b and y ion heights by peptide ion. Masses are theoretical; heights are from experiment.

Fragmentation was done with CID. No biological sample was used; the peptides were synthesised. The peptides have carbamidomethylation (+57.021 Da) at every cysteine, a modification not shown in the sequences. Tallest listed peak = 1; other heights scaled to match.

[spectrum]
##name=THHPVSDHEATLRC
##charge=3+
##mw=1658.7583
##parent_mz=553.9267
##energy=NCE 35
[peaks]
mz:179.048 int:0.03 [y1]
mz:237.116 int:0.01 [b4 2+]
mz:239.114 int:0.28 [b2]
mz:275.144 int:0.01 [y4 2+]
mz:286.651 int:0.01 [b5 2+]
mz:330.167 int:0.01 [b6 2+]
mz:335.150 int:0.02 [y2]
mz:375.184 int:0.01 [y6 2+]
mz:376.173 int:0.15 [b3]
mz:387.680 int:0.01 [b7 2+]
mz:443.714 int:0.08 [y7 2+]
mz:448.234 int:0.03 [y3]
mz:456.210 int:0.06 [b8 2+]
mz:473.226 int:0.01 [b4]
mz:501.227 int:0.04 [y8 2+]
mz:520.731 int:0.20 [b9 2+]
mz:544.743 int:0.25 [y9 2+]
mz:549.281 int:0.03 [y4]
mz:572.294 int:0.01 [b5]
mz:594.277 int:0.03 [y10 2+]
mz:606.773 int:0.01 [b11 2+]
mz:620.318 int:0.15 [y5]
mz:642.804 int:0.75 [y11 2+]
mz:659.326 int:0.01 [b6]
mz:711.333 int:1.00 [y12 2+]
mz:741.366 int:0.03 [b13 2+]
mz:749.361 int:0.10 [y6]
mz:774.353 int:0.04 [b7]
mz:886.420 int:0.04 [y7]
mz:911.412 int:0.01 [b8]
mz:1001.447 int:0.01 [y8]
mz:1088.479 int:0.02 [y9]
mz:1187.547 int:0.03 [y10]
mz:1284.600 int:0.01 [y11]

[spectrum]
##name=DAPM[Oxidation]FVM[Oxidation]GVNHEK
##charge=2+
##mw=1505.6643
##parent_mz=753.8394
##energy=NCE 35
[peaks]
mz:276.155 int:0.01 [y2]
mz:284.124 int:0.01 [b3]
mz:342.177 int:0.01 [y6 2+]
mz:413.214 int:0.02 [y3]
mz:415.695 int:0.01 [y7 2+]
mz:431.159 int:0.01 [b4]
mz:465.229 int:0.01 [y8 2+]
mz:527.257 int:0.06 [y4]
mz:538.763 int:0.01 [y9 2+]
mz:578.228 int:0.02 [b5]
mz:612.281 int:0.01 [y10 2+]
mz:616.265 int:0.01 [b11 2+]
mz:626.326 int:0.01 [y5]
mz:660.807 int:1.00 [y11 2+]
mz:677.296 int:0.03 [b6]
mz:680.787 int:0.02 [b12 2+]
mz:683.347 int:0.08 [y6]
mz:696.326 int:0.21 [y12 2+]
mz:824.332 int:0.02 [b7]
mz:830.383 int:0.11 [y7]
mz:881.353 int:0.01 [b8]
mz:929.451 int:0.06 [y8]
mz:980.422 int:0.03 [b9]
mz:1076.519 int:0.07 [y9]
mz:1094.464 int:0.01 [b10]
mz:1223.555 int:0.01 [y10]
mz:1231.523 int:0.02 [b11]
mz:1320.608 int:0.01 [y11]
mz:1360.566 int:0.02 [b12]

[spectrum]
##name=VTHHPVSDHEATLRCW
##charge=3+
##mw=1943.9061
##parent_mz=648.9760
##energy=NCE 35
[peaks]
mz:201.123 int:0.01 [b2]
mz:205.097 int:0.01 [y1]
mz:238.124 int:0.01 [b4 2+]
mz:261.118 int:0.01 [y3 2+]
mz:336.185 int:0.01 [b6 2+]
mz:338.182 int:0.12 [b3]
mz:365.128 int:0.03 [y2]
mz:368.184 int:0.01 [y5 2+]
mz:437.214 int:0.03 [b8 2+]
mz:468.224 int:0.01 [y7 2+]
mz:475.241 int:0.18 [b4]
mz:505.744 int:0.22 [b9 2+]
mz:521.229 int:0.11 [y3]
mz:536.753 int:0.34 [y8 2+]
mz:570.265 int:0.26 [b10 2+]
mz:572.294 int:0.02 [b5]
mz:594.267 int:0.04 [y9 2+]
mz:605.784 int:0.18 [b11 2+]
mz:634.313 int:0.19 [y4]
mz:656.307 int:0.01 [b12 2+]
mz:671.362 int:0.03 [b6]
mz:687.317 int:0.04 [y11 2+]
mz:712.849 int:0.03 [b13 2+]
mz:735.843 int:1.00 [y12 2+]
mz:758.394 int:0.02 [b7]
mz:790.900 int:0.07 [b14 2+]
mz:804.373 int:0.78 [y13 2+]
mz:806.398 int:0.47 [y6]
mz:870.915 int:0.06 [b15 2+]
mz:873.421 int:0.44 [b8]
mz:923.426 int:0.02 [y15 2+]
mz:935.440 int:0.21 [y7]
mz:1010.480 int:0.02 [b9]
mz:1072.499 int:0.05 [y8]
mz:1139.523 int:0.01 [b10]
mz:1187.526 int:0.01 [y9]
mz:1210.560 int:0.01 [b11]
mz:1274.558 int:0.02 [y10]
mz:1373.627 int:0.02 [y11]
mz:1424.692 int:0.01 [b13]
mz:1470.679 int:0.01 [y12]

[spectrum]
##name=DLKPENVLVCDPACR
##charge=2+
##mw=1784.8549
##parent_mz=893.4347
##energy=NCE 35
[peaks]
mz:335.150 int:0.01 [y2]
mz:357.213 int:0.01 [b3]
mz:406.187 int:0.01 [y3]
mz:439.186 int:0.01 [y7 2+]
mz:454.266 int:0.01 [b4]
mz:455.256 int:0.01 [b8 2+]
mz:495.728 int:0.01 [y8 2+]
mz:503.239 int:0.81 [y4]
mz:545.263 int:0.01 [y9 2+]
mz:583.309 int:0.03 [b5]
mz:602.284 int:0.01 [y10 2+]
mz:618.266 int:0.06 [y5]
mz:642.319 int:0.01 [b11 2+]
mz:697.352 int:0.02 [b6]
mz:715.332 int:0.17 [y12 2+]
mz:726.364 int:0.01 [b13 2+]
mz:779.379 int:0.50 [y13 2+]
mz:796.420 int:0.11 [b7]
mz:806.379 int:0.02 [b14 2+]
mz:835.921 int:0.67 [y14 2+]
mz:877.365 int:0.27 [y7]
mz:909.504 int:0.05 [b8]
mz:990.450 int:0.31 [y8]
mz:1008.572 int:0.10 [b9]
mz:1089.518 int:0.06 [y9]
mz:1168.603 int:0.10 [b10]
mz:1203.561 int:0.11 [y10]
mz:1283.630 int:0.69 [b11]
mz:1332.604 int:0.03 [y11]
mz:1380.683 int:0.01 [b12]
mz:1429.656 int:1.00 [y12]
mz:1451.720 int:0.01 [b13]
mz:1557.751 int:0.01 [y13]
mz:1611.750 int:0.02 [b14]

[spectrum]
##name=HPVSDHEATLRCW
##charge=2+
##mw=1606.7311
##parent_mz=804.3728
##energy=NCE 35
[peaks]
mz:235.119 int:0.06 [b2]
mz:334.187 int:0.01 [b3]
mz:365.128 int:0.02 [y2]
mz:421.219 int:0.01 [b4]
mz:437.196 int:0.01 [b8 2+]
mz:468.224 int:0.01 [y7 2+]
mz:521.229 int:0.04 [y3]
mz:536.246 int:0.08 [b5]
mz:544.262 int:0.01 [b10 2+]
mz:594.267 int:0.01 [y9 2+]
mz:622.313 int:0.03 [b11 2+]
mz:634.313 int:0.05 [y4]
mz:637.783 int:0.05 [y10 2+]
mz:673.305 int:0.02 [b6]
mz:687.317 int:0.09 [y11 2+]
mz:702.328 int:0.13 [b12 2+]
mz:735.843 int:1.00 [y12 2+]
mz:806.398 int:0.03 [y6]
mz:873.385 int:0.02 [b8]
mz:935.440 int:0.05 [y7]
mz:974.433 int:0.01 [b9]
mz:1072.499 int:0.43 [y8]
mz:1087.517 int:0.02 [b10]
mz:1187.526 int:0.03 [y9]
mz:1243.618 int:0.01 [b11]
mz:1274.558 int:0.27 [y10]
mz:1373.627 int:0.27 [y11]
mz:1403.648 int:0.01 [b12]
mz:1470.679 int:0.04 [y12]

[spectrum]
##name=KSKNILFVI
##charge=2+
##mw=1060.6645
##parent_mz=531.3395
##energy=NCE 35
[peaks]
mz:216.134 int:0.02 [b2]
mz:231.170 int:0.14 [y2]
mz:286.182 int:0.01 [b5 2+]
mz:342.724 int:0.03 [b6 2+]
mz:344.229 int:0.02 [b3]
mz:378.239 int:0.10 [y3]
mz:416.258 int:0.11 [b7 2+]
mz:423.776 int:0.01 [y7 2+]
mz:465.792 int:1.00 [b8 2+]
mz:467.292 int:0.01 [y8 2+]
mz:491.323 int:0.02 [y4]
mz:571.356 int:0.11 [b5]
mz:604.407 int:0.01 [y5]
mz:684.440 int:0.32 [b6]
mz:718.450 int:0.02 [y6]
mz:831.509 int:0.36 [b7]
mz:846.545 int:0.02 [y7]
mz:930.577 int:0.09 [b8]
mz:933.577 int:0.11 [y8]